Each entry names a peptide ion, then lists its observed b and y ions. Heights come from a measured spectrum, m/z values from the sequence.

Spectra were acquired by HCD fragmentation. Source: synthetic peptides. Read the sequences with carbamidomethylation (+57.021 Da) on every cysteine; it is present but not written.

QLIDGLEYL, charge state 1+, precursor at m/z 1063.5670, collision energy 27
132.10 4 y1
242.15 32 b2
295.17 15 y2
355.23 31 b3
424.21 10 y3
470.26 31 b4
527.28 68 b5
537.29 2 y4
640.37 60 b6
709.34 21 y6
769.41 100 b7
822.42 25 y7
932.47 64 b8
935.51 2 y8

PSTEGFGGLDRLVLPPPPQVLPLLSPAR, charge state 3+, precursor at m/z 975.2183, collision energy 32
175.12 33 y1
185.09 12 b2
272.17 3 y5++
286.14 9 b3
343.21 6 y3
415.18 14 b4
430.24 5 y4
543.32 6 y5
559.27 13 b11++
595.87 10 y11++
615.81 16 b12++
644.39 89 y12++
665.34 16 b13++
692.92 58 y13++
721.89 21 b14++
741.45 100 y14++
753.46 58 y7
770.41 40 b15++
818.94 36 b16++
866.55 14 y8
867.46 15 b17++
965.61 14 y9
982.11 11 y18++
1029.55 10 b20++
1039.63 11 y19++
1153.19 11 y22++
1190.73 44 y11
1255.24 17 y24++
1287.78 59 y12
1329.68 13 b13
1384.83 30 y13
1442.76 57 b14
1481.88 18 y14

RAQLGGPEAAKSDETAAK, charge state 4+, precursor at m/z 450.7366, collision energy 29
145.10 1 y3++
147.11 9 y1
178.61 8 b3++
218.15 7 y2
228.15 9 b2
235.15 5 b4++
263.66 16 b5++
289.19 3 y3
292.17 2 b6++
340.70 1 b7++
356.20 100 b3
361.17 1 y7++
390.23 6 y4
405.22 1 b8++
406.54 76 y12+++
425.22 6 y8++
425.55 7 y13+++
444.55 1 y14+++
460.74 8 y9++
469.29 14 b4
496.26 28 y10++
519.28 5 y5
526.31 23 b5
560.78 26 y11++
583.33 45 b6
609.30 35 y12++
634.30 3 y6
637.81 24 y13++
641.33 1 b13++
666.33 42 y14++
705.85 1 b14++
721.34 12 y7
722.87 4 y15++
756.38 1 b15++
809.43 1 b8
849.43 5 y8
920.47 5 y9
991.51 4 y10
1120.55 1 y11